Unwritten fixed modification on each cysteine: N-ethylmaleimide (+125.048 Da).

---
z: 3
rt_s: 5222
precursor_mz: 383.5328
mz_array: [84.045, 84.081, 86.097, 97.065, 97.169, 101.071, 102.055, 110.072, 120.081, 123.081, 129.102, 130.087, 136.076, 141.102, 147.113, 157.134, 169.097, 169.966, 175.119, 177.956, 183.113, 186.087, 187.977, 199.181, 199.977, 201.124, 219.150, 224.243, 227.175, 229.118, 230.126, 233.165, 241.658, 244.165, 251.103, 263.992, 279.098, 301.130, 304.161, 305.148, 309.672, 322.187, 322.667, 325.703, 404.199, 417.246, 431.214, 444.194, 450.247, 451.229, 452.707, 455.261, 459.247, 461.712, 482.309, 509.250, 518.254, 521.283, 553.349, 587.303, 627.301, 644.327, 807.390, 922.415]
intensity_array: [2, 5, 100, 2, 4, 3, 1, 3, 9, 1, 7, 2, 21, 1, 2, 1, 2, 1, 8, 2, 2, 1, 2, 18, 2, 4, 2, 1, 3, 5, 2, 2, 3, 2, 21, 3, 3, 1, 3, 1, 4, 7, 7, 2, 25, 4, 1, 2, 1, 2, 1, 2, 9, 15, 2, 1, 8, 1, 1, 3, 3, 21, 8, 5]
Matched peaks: imm. Q-NH3 84.045 | imm. L/I 86.097 | imm. Q 101.071 | imm. H 110.072 | imm. F 120.081 | imm. Y 136.076 | y1 175.119 | int GQ 186.087 | a2 199.181 | int LD-CO 201.124 | b2 227.175 | int LD 229.118 | y3^2+ 230.126 | int DY-CO 251.103 | int DY 279.098 | y2 322.187 | y5^2+ 322.667 | y6^2+ 404.199 | y7-H2O^2+ 452.707 | y3 459.247 | y7^2+ 461.712 | y8-H2O^2+ 509.250 | y8^2+ 518.254 | y4 587.303 | y5-NH3 627.301 | y5 644.327 | y6 807.390 | y7 922.415
Candidate peptides:
#1 ILDYGQHFR | confident, 99%
Molecular formula: C53H77N15O14 | Mass error: -0.8 ppm | Intensity explained: 80% | Backbone bonds with an ion: 8 of 8 | Protein's organism: Drosophila melanogaster | Observed mass: 1147.577 Da

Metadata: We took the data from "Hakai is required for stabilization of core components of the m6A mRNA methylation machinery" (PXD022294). Biological source: Drosophila melanogaster. Sample conditions: strain: S2R+; material: cells; genotype: control knockdown (lacZ dsRNA). The proteins underwent trypsin digestion. MS/MS on Q Exactive Plus, fragmentation by HCD.